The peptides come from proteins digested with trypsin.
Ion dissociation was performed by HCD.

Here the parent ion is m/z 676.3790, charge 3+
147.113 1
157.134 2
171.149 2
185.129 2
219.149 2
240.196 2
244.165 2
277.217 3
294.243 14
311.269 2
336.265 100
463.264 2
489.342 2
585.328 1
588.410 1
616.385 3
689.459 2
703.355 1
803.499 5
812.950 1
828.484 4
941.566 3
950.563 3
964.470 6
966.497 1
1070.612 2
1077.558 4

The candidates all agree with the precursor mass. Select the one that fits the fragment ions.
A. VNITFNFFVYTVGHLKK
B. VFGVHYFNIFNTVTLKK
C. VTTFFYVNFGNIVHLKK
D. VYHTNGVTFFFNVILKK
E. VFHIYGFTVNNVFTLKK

The answer is B, VFGVHYFNIFNTVTLKK. A count of matched b and y ions gives 1 for A, 10 for B, 1 for C, 1 for D and 2 for E.

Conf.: 99%
Interpreted peaks: 147.113 y1; 219.149 a2; 489.342 y4; 588.410 y5; 689.459 y6; 703.355 b6; 803.499 y7; 812.950 y13 2+; 950.563 y8; 964.470 b8; 1077.558 b9